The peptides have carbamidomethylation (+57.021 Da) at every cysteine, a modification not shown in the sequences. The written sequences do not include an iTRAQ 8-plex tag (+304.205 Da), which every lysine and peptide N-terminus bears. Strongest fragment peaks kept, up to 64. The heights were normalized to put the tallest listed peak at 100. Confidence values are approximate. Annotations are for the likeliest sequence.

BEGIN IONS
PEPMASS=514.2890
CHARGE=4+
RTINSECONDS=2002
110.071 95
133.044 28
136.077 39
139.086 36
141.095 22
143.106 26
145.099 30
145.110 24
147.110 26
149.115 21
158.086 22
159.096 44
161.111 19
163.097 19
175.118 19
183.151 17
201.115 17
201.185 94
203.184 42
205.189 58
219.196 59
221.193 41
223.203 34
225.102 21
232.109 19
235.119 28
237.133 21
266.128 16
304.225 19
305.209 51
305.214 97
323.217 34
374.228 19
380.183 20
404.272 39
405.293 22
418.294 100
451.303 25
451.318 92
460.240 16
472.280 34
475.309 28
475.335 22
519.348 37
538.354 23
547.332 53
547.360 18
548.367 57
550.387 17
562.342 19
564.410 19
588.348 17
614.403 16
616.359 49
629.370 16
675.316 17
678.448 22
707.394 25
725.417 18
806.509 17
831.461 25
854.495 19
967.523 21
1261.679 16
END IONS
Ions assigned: 451.318 (y_1), 564.410 (y_2), 678.448 (y_3), 806.509 (y_4), 472.280 (y_5^2), 418.294 (b_1), 547.332 (b_2), 519.348 (a_2), 110.071 (immonium H), 133.044 (immonium C(cam)), 305.214 (whole tag)
Best hit: LECVAFSHQNLK
Conf.: secure
Modified residues: only the fixed ones; Chemical formula: C77[13C]14H148N24[15N]2O25S; Calculated mass: 2053.1240 Da; Error: +1.4 ppm; Intensity explained: 29%; Cleavages seen: 7 of 11; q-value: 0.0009; Source protein: Fibronectin type-III domain-containing protein (FNDC3A, A0ABI7Z4H6); Residues: 926-937; Observed mass: 2053.127 Da

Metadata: The sample was prepared from Felis catus. Sample details: time: 7 days post-infection. Protease for the digest: trypsin. The instrument was TripleTOF 5600.